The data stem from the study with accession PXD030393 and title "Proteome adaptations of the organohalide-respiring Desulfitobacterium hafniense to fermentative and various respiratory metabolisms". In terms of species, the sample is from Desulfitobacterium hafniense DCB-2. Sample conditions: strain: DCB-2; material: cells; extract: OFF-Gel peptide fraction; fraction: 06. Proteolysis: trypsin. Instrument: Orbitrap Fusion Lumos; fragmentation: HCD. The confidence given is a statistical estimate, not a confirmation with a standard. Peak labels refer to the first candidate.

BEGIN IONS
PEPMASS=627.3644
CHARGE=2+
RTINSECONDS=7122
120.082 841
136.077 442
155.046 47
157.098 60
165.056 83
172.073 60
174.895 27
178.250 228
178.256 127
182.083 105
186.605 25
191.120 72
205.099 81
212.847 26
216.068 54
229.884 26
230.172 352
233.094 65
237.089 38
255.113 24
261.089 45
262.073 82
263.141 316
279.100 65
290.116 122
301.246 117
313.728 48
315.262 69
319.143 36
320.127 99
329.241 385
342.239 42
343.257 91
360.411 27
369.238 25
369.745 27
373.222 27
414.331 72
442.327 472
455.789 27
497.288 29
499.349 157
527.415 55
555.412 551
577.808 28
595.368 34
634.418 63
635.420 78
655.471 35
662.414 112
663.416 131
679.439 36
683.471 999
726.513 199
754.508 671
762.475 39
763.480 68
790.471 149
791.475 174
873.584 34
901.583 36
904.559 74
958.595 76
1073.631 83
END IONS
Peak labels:
b5	683.471
imm F	120.082
b6	754.508
b3	555.412
b2	442.327
imm Y	136.077
b1	329.241
cleaved tag	230.172
a6	726.513
a1	301.246
y1	182.083
internal FG	205.099
b8	958.595
a2	414.331
y2-17	279.100
internal GN	172.073
a3	527.415
internal FGN	319.143
b7	901.583
a5	655.471
a7	873.584
ID: [TMT6plex]-VLLAGAFGNY
How sure: very high
Modified residues: a TMT 6/10/11-plex tag on the N-terminus | Elemental formula: C57[13C]4H93N12[15N]O15 | Calculated mass: 1252.7019 Da | Precursor error: +9.9 ppm | Matched intensity: 64% | Cleavages seen: 8 of 9 | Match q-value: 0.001 | Observed mass: 1252.714 Da | Termini: one end was not made by the enzyme | Residues whose order the peaks leave open: A4-G5